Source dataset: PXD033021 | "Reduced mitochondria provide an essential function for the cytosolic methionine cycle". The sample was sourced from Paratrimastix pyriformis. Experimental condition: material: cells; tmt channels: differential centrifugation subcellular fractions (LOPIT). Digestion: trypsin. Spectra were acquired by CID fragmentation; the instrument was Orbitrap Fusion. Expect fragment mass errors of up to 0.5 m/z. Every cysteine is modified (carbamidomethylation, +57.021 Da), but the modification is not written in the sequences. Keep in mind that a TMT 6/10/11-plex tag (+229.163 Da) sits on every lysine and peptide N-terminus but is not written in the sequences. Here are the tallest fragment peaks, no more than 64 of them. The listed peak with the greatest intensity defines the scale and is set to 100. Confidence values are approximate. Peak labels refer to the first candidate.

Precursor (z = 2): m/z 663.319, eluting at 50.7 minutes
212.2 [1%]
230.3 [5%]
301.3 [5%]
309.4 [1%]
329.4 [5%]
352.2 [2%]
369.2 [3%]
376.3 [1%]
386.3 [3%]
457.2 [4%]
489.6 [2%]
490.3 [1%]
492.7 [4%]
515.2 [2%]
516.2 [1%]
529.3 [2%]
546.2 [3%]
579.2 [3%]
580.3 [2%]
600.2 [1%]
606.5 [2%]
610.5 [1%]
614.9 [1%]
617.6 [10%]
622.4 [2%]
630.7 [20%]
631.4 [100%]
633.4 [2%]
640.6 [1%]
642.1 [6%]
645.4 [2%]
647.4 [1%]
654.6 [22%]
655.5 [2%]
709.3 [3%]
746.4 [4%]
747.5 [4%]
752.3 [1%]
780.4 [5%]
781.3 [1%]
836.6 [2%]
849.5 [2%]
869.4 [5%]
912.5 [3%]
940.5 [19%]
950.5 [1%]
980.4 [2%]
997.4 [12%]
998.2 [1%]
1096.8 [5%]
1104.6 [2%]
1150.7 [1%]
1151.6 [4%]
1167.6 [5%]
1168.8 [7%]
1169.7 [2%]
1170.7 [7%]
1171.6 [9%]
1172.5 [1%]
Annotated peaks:
301.3: a1
329.4: b1
386.3: y3
457.2: b2
546.2: y4
617.6: b3
654.6: precursor-H2O^2
709.3: y5
780.4: b4
781.3: b4 M+1
869.4: y6
912.5: a5
940.5: b5
980.4: y7-NH3
997.4: y7
998.2: y7 M+1
1151.6: b7
Best match: VQCYCPNR
Match confidence: high, 99%
Modifications: only the fixed ones
Chemical formula: C52[13C]4H89N16[15N]O16S2
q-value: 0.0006